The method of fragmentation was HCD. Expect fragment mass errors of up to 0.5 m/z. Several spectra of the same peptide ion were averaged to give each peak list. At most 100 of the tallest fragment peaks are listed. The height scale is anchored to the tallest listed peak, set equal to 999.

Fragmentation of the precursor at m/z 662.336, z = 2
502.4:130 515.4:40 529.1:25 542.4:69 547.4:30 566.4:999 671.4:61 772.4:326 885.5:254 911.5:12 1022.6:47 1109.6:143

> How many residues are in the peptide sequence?
11 residues long.

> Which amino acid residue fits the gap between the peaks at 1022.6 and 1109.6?
The residue matching the gap of 87.0 is serine (S), residue mass 87.0.

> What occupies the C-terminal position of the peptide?
R (arginine).

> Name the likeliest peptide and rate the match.
  TISHLTEEHTR - 99%

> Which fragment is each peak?
566.4 b10-H2O 2+ | 772.4 y6 | 885.5 y7 | 1109.6 y9 | 542.4 y4 | 671.4 y5 | 1022.6 y8 | 911.5 b8

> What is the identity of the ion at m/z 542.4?
The ion observed at m/z 542.4 is y4. It represents the last 4 residues (EHTR), charge 1+.

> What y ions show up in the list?
y4, y5, y6, y7, y8 and y9.

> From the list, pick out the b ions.
b8.